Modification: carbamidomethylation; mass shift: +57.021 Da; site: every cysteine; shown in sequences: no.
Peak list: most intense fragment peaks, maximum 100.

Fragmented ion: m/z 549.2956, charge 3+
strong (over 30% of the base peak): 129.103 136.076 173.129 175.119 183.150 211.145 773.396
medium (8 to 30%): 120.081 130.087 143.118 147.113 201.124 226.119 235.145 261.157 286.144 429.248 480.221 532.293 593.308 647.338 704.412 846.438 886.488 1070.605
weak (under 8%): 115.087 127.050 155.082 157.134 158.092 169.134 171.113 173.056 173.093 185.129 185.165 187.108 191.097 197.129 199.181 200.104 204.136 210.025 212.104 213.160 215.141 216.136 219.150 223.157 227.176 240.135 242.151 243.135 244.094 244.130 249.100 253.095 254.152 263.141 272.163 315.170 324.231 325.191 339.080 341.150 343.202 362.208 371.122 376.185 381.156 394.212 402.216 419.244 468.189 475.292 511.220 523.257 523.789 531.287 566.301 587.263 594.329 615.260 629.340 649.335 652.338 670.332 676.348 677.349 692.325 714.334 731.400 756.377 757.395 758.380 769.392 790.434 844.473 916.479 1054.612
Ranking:
* SIAAVATSVAQGDLSQK (secure, 99%)
PTMs: none; Elemental formula: C69H120N20O26; Monoisotopic mass: 1644.8683 Da; Precursor mass error: -2.0 ppm; Neutral mass: 1644.865 Da; Stretches of unproven order: S1-I2, V5-V9, A10-Q11, G12-D13, S15-Q16
Interpreted peaks: 147.113 is y1, 362.208 is y3, 475.292 is y4, 647.338 is y6, 846.438 is y8, 652.338 is y13^2+, 201.124 is b2, 272.163 is b3, 343.202 is b4, 129.103 is y1-18, 130.087 is y1-17, 173.093 is y3-17^2+, 629.340 is y6-18, 315.170 is y6-18^2+, 757.395 is y7-18, 758.380 is y7-17, 254.152 is b3-18, 325.191 is b4-18, 173.129 is a2

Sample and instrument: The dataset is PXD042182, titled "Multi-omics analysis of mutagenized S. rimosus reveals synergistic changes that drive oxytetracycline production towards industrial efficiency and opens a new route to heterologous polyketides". Source organism: Streptomyces rimosus subsp. rimosus. Recorded for this sample: material: cells. Digestion was done with trypsin. Instrument = Q Exactive HF. Charge deconvolution was applied to those fragments whose charge was readable.